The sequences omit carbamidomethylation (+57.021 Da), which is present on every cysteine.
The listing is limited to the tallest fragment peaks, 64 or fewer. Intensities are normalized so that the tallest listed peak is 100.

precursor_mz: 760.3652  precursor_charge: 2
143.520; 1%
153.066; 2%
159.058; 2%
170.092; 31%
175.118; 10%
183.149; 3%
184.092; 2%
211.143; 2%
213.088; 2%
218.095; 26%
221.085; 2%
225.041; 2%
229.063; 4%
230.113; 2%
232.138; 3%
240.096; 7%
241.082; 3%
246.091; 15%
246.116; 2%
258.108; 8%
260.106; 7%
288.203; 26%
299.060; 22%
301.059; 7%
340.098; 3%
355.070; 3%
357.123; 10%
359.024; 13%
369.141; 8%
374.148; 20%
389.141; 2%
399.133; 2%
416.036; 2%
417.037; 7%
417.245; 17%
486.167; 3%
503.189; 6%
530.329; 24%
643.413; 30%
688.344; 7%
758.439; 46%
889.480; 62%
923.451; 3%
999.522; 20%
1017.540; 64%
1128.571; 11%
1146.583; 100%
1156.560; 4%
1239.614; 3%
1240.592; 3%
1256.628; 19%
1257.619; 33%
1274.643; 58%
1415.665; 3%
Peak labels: 175.118 [y1], 218.095 [a2], 229.063 [b2-NH3], 230.113 [int QE-CO], 240.096 [int QE-H2O], 246.091 [b2], 258.108 [int QE], 260.106 [int MQ], 288.203 [y2], 357.123 [b3-NH3], 374.148 [b3], 417.245 [y3], 486.167 [b4-NH3], 503.189 [b4], 530.329 [y4], 643.413 [y5], 758.439 [y6], 889.480 [y7], 999.522 [y8-H2O], 1017.540 [y8], 1128.571 [y9-H2O], 1146.583 [y9], 1256.628 [y10-H2O], 1257.619 [y10-NH3], 1274.643 [y10]
Peptide call: NMQEQMDILELR
Conf.: firm, 99%
Modifications: none
Elemental formula: C62H106N18O22S2
Calculated monoisotopic mass: 1518.7170 Da
Mass error: -0.8 ppm
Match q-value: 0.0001
Order not fixed by the main ion series: N1-M2

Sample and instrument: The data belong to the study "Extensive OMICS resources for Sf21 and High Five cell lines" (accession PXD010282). Species in the dataset: Spodoptera frugiperda and Trichoplusia ni. Experimental condition: strain: High Five; material: cells; extract: tryptic peptides, high pH reversed-phase prefractionated; method: MaxQuant Andromeda peak list, HCD FTMS. The enzyme used for digestion was trypsin. Fragment peaks have been charge-reduced to 1+ wherever their charge could be determined.